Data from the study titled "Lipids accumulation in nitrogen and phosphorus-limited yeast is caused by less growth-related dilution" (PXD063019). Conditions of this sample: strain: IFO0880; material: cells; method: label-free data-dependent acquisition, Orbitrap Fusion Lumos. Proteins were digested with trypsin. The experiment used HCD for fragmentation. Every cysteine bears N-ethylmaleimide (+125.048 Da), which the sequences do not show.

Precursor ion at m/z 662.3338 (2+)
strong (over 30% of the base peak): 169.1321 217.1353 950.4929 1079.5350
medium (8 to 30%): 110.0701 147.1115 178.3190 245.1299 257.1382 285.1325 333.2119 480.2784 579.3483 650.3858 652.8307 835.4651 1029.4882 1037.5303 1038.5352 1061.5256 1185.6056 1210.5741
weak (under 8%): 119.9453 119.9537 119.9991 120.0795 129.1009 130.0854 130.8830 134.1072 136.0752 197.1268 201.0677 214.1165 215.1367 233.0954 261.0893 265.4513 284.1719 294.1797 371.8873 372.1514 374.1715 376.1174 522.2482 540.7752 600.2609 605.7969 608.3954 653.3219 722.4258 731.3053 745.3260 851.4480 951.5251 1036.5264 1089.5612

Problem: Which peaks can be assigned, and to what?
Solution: 1079.5350 -> y10, 217.1353 -> a2, 950.4929 -> y9, 1210.5741 -> y11, 245.1299 -> b2, 835.4651 -> y8, 480.2784 -> y4, 1061.5256 -> y10-H2O, 147.1115 -> y1, 333.2119 -> y3, 650.3858 -> y6, 579.3483 -> y5, 261.0893 -> int. ME, 605.7969 -> y11^2, 653.3219 -> precursor-H2O^2, 233.0954 -> int. ME-CO, 130.0854 -> y1-NH3, 129.1009 -> y1-H2O, 374.1715 -> b3, 376.1174 -> int. MED, 372.1514 -> int. DGQA, 120.0795 -> imm. F

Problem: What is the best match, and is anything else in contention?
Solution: IMEDGQAVFSVK (prob. 99%)

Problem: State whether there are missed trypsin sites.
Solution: None were missed.

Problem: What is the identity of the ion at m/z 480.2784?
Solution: m/z 480.2784 represents y4, namely the last 4 residues (FSVK), charge 1+.

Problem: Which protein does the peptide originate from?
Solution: RHTO0S21e02696g1_1 (FGENESH: predicted gene_9.1, A0A061BG80, Rhodotorula toruloides), residues 65 to 76; the same sequence is also encoded elsewhere (other genes: 1).

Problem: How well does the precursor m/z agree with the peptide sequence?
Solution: Error -0.7 ppm vs. calculated m/z 662.3343.